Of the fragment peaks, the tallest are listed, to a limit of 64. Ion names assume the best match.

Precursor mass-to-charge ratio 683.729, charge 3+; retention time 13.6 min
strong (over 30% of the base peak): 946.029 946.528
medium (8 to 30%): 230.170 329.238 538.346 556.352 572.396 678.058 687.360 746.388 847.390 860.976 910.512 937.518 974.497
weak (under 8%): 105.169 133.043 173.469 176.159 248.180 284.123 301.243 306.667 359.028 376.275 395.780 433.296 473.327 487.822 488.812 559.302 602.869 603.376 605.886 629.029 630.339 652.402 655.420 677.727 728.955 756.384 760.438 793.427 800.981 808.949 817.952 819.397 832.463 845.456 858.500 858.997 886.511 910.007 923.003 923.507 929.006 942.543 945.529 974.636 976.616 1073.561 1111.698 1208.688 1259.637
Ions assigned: 376.275 (y1) | 976.616 (y4) | 488.812 (y4^2+) | 538.346 (y5^2+) | 602.869 (y6^2+) | 652.402 (y7^2+) | 760.438 (y9^2+) | 832.463 (y11^2+) | 860.976 (y12^2+) | 329.238 (b1) | 746.388 (b6) | 845.456 (b7) | 974.497 (b8) | 1073.561 (b9) | 301.243 (a1) | 677.727 (p-H2O^3+) | 678.058 (p-NH3^3+) | 230.170 (cleaved tag) | 603.376 (y6^2+ M+1)
Assignment: (+229.16)-VGGSSEVEVGE(+57.02)K(+229.16)K(+229.16) (fair, 75%)

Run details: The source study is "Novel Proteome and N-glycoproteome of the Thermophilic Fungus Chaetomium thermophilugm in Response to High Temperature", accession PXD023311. The sample was prepared from Thermochaetoides thermophila. The sample: strain: CGMCC 3.17990; material: mycelium; medium: CCM medium; time: 3 days growth; temperature: 30, 50 and 55 °C mixed in one TMT set; fraction: 12. Digestion enzyme: trypsin. The instrument was Q Exactive Plus, and the fragmentation method was HCD.